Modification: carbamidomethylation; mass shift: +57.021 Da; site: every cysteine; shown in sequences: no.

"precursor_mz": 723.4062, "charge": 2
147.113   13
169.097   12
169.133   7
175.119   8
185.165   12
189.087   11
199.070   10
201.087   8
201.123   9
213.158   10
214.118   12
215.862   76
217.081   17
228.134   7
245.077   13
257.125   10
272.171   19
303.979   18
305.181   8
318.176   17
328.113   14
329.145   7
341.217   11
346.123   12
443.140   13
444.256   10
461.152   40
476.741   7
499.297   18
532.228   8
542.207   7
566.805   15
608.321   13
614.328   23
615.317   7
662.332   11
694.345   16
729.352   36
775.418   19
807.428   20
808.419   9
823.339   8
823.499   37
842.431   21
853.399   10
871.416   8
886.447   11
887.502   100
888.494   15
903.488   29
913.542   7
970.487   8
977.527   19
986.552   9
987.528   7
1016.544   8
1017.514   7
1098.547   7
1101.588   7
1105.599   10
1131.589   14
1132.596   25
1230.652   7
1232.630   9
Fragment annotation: 147.113 [y1], 694.345 [y6], 807.428 [y7], 977.527 [y9], 1105.599 [y10], 213.158 [b2], 341.217 [b3], 903.488 [y8-17], 608.321 [y11-18^2], 185.165 [a2]
Possible sequences:
  LVQQGLLTADM[Oxidation]LK | 99%
Chemical formula: C63H112N16O20S | Calculated monoisotopic mass: 1444.7960 Da | Mass error: +1.3 ppm | Intensity explained: 15% | Cleavages seen: 6 of 12 | Neutral mass: 1444.798 Da | Order not fixed by the main ion series: L1-V2, G5-L6, T8-L12
Probably co-isolated: VNDTIQIDLETGK, charge 2, m/z 723.38; its peaks: 214.118 [b2], 305.181 [y3], 329.145 [b3], 662.332 [y6], 775.418 [y7], 1232.630 [y11]

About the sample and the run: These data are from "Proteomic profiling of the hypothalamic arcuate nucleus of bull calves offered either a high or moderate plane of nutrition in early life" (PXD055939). The origin of the sample is Bos taurus. Sample details: material: hypothalamic arcuate nucleus. The digest was prepared with trypsin. The peptide ions were fragmented by HCD; the mass spectrometer was Q Exactive HF.